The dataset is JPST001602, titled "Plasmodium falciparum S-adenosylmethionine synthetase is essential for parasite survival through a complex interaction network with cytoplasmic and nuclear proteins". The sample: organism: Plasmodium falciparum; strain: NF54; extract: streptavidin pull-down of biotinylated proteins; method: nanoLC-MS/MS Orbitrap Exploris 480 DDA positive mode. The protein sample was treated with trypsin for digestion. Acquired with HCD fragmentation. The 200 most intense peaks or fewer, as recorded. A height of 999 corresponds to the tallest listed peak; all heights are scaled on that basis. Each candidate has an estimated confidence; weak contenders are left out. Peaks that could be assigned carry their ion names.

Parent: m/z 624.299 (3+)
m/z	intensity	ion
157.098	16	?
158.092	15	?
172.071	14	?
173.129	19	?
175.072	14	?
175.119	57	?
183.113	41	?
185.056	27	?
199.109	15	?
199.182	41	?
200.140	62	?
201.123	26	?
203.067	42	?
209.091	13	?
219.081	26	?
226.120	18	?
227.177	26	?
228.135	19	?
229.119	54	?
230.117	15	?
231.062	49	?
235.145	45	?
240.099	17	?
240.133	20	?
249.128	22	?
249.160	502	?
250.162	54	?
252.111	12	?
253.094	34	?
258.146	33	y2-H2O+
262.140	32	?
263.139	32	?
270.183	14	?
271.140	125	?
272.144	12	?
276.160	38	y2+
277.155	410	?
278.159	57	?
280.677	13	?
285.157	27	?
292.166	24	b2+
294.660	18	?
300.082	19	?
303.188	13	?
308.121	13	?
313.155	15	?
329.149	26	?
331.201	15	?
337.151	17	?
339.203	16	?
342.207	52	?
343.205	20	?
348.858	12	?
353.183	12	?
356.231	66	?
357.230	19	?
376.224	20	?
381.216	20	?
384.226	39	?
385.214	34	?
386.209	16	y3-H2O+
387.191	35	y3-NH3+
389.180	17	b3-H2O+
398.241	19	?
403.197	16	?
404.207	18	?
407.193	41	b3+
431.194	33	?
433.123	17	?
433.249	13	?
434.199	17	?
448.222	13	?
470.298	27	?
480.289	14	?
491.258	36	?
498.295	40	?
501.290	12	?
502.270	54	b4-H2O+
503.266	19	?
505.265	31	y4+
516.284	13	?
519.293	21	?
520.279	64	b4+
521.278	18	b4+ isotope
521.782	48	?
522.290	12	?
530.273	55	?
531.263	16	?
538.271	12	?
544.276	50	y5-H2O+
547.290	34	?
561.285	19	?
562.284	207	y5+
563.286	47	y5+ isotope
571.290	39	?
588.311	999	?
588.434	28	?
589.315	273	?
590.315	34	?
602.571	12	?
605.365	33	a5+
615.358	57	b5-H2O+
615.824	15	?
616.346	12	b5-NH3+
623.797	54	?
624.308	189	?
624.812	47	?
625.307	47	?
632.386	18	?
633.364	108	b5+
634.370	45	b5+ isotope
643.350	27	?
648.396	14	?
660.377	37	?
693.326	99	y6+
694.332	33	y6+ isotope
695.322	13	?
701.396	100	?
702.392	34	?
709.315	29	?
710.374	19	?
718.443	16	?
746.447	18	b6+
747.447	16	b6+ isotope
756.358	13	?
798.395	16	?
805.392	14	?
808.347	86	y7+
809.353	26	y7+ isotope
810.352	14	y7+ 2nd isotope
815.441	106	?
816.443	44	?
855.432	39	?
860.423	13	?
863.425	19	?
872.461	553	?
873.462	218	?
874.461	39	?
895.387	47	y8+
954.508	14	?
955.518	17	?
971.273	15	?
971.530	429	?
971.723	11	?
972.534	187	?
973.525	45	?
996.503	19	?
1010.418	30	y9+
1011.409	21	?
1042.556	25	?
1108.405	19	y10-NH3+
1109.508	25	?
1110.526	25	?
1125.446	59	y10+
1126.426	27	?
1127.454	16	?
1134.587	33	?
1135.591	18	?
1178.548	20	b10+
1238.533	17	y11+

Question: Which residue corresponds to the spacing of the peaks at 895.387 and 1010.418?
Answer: A difference of 115.031 is observed; it matches aspartate (D), residue mass 115.027.

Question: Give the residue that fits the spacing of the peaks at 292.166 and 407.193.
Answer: Peak-to-peak difference 115.027; matches aspartate (D), residue mass 115.027.

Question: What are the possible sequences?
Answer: YKDILIDDSDMGTQEK
Chance of being right: 99%
Further peaks fit a co-eluting peptide: LYVGNIPGSATR (2+, m/z 624.34): y1+ 175.12, b2+ 277.16, b3+ 376.22, b4+ 433.25, y5+ 491.26, b5+ 547.29, y6+ 588.31, b6+ 660.38, y7+ 701.40, y8+ 815.44, y9+ 872.46, y10+ 971.53, y11+ 1134.59